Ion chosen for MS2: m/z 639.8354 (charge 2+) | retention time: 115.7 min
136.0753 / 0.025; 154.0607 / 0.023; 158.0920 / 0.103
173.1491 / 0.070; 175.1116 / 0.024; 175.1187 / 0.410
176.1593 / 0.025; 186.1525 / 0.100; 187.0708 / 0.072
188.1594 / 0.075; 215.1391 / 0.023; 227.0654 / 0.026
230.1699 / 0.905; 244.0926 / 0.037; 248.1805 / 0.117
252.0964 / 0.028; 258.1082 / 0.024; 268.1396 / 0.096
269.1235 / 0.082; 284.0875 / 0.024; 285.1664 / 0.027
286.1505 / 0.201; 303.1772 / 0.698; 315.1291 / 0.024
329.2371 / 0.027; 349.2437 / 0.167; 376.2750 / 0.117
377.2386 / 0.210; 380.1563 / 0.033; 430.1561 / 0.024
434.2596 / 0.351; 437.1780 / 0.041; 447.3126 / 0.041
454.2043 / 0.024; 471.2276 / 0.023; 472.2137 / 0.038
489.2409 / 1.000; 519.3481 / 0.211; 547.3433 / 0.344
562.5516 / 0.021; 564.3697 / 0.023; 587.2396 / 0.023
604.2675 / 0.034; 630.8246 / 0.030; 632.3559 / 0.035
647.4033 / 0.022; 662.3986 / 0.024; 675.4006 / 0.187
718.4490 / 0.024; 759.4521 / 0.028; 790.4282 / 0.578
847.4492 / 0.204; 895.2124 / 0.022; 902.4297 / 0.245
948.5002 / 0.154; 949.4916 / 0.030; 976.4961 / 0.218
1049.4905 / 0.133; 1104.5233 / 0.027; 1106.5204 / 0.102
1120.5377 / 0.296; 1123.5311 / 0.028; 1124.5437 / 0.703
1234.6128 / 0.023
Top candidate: [TMT6plex]-FGIQDGEQR
Confidence: near certain
Alternative assignments: none found
Chemical formula: C52[13C]4H88N15[15N]O18; Monoisotopic mass: 1277.6567 Da; Precursor mass error: -0.4 ppm; Explained intensity: 72%; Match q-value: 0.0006; Source protein: Complement C3 (C3, P01024); Species: Homo sapiens; Precursor neutral mass: 1277.656 Da; Order taken from the database: none
Peaks accounted for:
  158.0920 y1-NH3
  175.1187 y1
  187.0708 int. GE
  230.1699 cleaved tag
  244.0926 int. QD
  258.1082 int. EQ
  285.1664 y2-H2O
  286.1505 y2-NH3
  303.1772 y2
  315.1291 int. GEQ
  349.2437 a1
  377.2386 b1
  430.1561 int. QDGE
  434.2596 b2
  471.2276 y4-H2O
  472.2137 y4-NH3
  489.2409 y4
  519.3481 a3
  547.3433 b3
  587.2396 y5-NH3
  604.2675 y5
  630.8246 precursor-H2O(2+)
  647.4033 a4
  675.4006 b4
  790.4282 b5
  847.4492 b6
  902.4297 y8
  948.5002 a7
  976.4961 b7

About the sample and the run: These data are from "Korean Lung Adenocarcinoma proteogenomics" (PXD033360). The sample comes from Homo sapiens. Sample details: material: lung tissue; clinical group: never-smoker lung adenocarcinoma without EGFR or ALK alteration; extract: tryptic peptides, high-pH reversed-phase fraction, global proteome; fraction: 14. Enzyme used for proteolysis: trypsin. Fragmentation: HCD; instrument: Q Exactive.